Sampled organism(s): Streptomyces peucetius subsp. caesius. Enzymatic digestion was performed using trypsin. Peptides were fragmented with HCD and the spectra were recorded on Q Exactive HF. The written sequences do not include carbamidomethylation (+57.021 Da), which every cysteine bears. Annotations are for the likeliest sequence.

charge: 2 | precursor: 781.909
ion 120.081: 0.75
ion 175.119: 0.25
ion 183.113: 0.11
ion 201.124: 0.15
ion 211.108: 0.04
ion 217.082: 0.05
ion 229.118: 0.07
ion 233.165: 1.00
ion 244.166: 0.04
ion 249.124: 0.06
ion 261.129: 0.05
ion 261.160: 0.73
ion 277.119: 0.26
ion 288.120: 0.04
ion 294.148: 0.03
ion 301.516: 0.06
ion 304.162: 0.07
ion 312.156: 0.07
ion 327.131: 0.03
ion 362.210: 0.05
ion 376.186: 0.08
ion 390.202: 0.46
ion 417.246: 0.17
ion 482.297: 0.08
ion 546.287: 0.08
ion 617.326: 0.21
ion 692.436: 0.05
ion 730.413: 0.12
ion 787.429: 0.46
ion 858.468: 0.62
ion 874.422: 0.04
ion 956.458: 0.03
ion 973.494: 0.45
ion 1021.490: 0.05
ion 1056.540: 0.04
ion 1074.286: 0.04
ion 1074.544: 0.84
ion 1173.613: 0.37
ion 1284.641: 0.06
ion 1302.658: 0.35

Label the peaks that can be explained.
233.165 a2
1074.544 y10
120.081 immonium F
261.160 b2
858.468 y8
787.429 y7
390.202 b3
973.494 y9
1173.613 y11
1302.658 y12
277.119 FE internal
175.119 y1
617.326 y5
417.246 y3
201.124 VT internal
730.413 y6
183.113 VT-H2O internal
376.186 FEV internal
546.287 y4
304.162 y2
229.118 EV internal
1284.641 y12-H2O
249.124 FE-CO internal
217.082 TD internal
362.210 a3
1056.540 y10-H2O
288.120 TDA internal
211.108 EV-H2O internal

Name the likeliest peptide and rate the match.
  LFEVTDAGLAELER, 99%

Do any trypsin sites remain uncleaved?
Zero missed sites.

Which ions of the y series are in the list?
y1, y2, y3, y4, y5, y6, y7, y8, y9, y10, y11 and y12.